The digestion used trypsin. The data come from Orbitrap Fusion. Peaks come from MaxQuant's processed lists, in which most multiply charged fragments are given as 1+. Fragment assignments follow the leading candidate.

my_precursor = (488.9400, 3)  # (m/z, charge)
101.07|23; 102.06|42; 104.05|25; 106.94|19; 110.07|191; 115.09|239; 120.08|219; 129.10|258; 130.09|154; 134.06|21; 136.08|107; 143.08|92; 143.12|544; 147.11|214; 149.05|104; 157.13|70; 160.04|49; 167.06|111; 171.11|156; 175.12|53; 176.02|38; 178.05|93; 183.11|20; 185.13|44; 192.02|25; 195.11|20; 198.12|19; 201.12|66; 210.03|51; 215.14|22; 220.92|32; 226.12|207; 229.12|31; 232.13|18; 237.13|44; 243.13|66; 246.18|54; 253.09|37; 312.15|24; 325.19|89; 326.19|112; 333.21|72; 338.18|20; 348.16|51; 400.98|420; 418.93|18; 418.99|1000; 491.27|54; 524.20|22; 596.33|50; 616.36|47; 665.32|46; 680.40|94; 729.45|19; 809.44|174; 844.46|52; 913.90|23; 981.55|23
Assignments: 147.11 = y1 | 246.18 = y2 | 616.36 = y6 | 729.45 = y7 | 844.46 = y8 | 491.27 = y9++ | 143.08 = b2 | 129.10 = y1-H2O | 130.09 = y1-NH3 | 596.33 = y11-H2O++ | 115.09 = a2 | 102.06 = E immonium | 110.07 = H immonium
Proposed peptide: AAIEVHDIGLEAVK
Posterior probability: 0.99
Modifications: none; Chemical formula: C65H109N17O21; Calculated monoisotopic mass: 1463.7984 Da; Precursor mass error: -0.2 ppm; Explained intensity: 24%; Backbone bonds with an ion: 7 of 13; Neutral mass: 1463.798 Da; Order taken from the database: I3-V5, G9-A12